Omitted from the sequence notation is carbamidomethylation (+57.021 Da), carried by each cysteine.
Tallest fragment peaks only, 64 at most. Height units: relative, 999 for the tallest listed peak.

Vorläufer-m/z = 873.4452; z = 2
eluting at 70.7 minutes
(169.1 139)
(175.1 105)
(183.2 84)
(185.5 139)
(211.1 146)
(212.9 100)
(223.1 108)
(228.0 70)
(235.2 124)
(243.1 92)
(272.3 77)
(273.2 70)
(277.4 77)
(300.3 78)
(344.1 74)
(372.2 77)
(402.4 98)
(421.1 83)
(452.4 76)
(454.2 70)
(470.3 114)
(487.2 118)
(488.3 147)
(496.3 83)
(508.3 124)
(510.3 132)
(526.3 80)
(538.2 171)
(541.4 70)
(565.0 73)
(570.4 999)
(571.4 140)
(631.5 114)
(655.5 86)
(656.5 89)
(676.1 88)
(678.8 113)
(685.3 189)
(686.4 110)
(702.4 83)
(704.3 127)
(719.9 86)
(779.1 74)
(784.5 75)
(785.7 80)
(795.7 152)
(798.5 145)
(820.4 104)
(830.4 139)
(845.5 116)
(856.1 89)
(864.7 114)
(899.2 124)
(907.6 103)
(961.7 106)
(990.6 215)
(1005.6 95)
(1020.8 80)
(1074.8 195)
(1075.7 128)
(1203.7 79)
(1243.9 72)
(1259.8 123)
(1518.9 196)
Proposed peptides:
1) VQGSDGQLYLDPALNR (prob. 99%)
Modified residues: none
Elemental formula: C75H120N22O26
Precursor error: +0.8 ppm
Explained intensity: 48%
Backbone bonds with an ion: 10 of 15
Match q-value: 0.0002
Protein match: Chaperone protein ClpB (clpB, Q9RVI3)
Neutral mass: 1744.876 Da
Residues the ladder does not order: V1-Q2, G3-S4, G6-Q7, P12-A13, L14-N15
Ions assigned: {"570.4": "y5", "1518.9": "y14", "1074.8": "y9", "685.3": "y6", "538.2": "y9++", "211.1": "b2-NH3", "798.5": "y7", "571.4": "y5 13C", "1075.7": "y9 13C", "1259.8": "y11", "487.2": "b5", "864.7": "prec-H2O++", "470.3": "b5-NH3", "686.4": "y6 13C", "961.7": "y8", "175.1": "y1", "402.4": "y3", "655.5": "b7-NH3", "526.3": "b6-H2O", "785.7": "b8", "272.3": "y2-NH3", "372.2": "b4", "344.1": "a4", "228.0": "b2"}

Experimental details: Protein digestion was performed with trypsin. Note that fragmentation was by HCD. Fragment tolerance: 0.5 m/z.